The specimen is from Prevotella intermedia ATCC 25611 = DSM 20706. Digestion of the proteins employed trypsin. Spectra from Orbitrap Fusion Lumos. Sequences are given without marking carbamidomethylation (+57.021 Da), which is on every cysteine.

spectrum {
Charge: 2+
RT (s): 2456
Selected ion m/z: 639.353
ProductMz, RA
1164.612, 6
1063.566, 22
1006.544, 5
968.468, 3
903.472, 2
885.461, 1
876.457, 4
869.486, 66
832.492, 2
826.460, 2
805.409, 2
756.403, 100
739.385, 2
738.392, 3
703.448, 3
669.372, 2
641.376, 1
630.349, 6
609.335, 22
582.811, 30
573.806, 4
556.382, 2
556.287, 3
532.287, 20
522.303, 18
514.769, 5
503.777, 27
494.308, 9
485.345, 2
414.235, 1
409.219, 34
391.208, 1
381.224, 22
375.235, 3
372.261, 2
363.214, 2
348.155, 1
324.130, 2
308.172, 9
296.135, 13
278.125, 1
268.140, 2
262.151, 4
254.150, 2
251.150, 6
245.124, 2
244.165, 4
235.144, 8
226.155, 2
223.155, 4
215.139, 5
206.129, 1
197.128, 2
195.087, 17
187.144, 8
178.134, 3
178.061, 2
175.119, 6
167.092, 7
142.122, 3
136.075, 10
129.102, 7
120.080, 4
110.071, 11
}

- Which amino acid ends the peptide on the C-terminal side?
  R = arginine.

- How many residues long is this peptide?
  11 residues long.

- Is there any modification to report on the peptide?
  The answer is no.

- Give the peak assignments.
  175.119 -> y1 +R, 262.151 -> y2 +S, 375.235 -> y3 +L, 609.335 -> y5 +SF, 869.486 -> y7 +IF, 1006.544 -> y8 +H, 503.777 -> y8²⁺, 1063.566 -> y9 +G, 532.287 -> y9²⁺, 1164.612 -> y10 +T, 582.811 -> y10²⁺, 215.139 -> b2 +IT, 409.219 -> b4 +GH, 522.303 -> b5 +I, 669.372 -> b6 +F, 756.403 -> b7 +S, 903.472 -> b8 +F, 245.124 -> y2-NH3, 573.806 -> y10-H2O²⁺, 197.128 -> b2-H2O, 254.150 -> b3-H2O, 391.208 -> b4-H2O, 738.392 -> b7-H2O, 885.461 -> b8-H2O, 187.144 -> a2, 244.165 -> a3, 381.224 -> a4, 494.308 -> a5, 641.376 -> a6, 630.349 -> precursor-H2O²⁺, 167.092 -> int. GH-CO, 195.087 -> int. GH, 223.155 -> int. HI-CO, 251.150 -> int. HI, 278.125 -> int. TGH-H2O, 296.135 -> int. TGH, 308.172 -> int. GHI, 110.071 -> imm(H), 120.080 -> imm(F)

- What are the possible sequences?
  ITGHIFSFLSR
Certainty: very high
Other possibilities: none found
Likely interfering peptide: YVGDKIEYIEFAIKPK [z=3] - 372.261 -> y3, 485.345 -> y4, 556.382 -> y5, 703.448 -> y6, 805.409 -> b7, 832.492 -> y7, 968.468 -> b8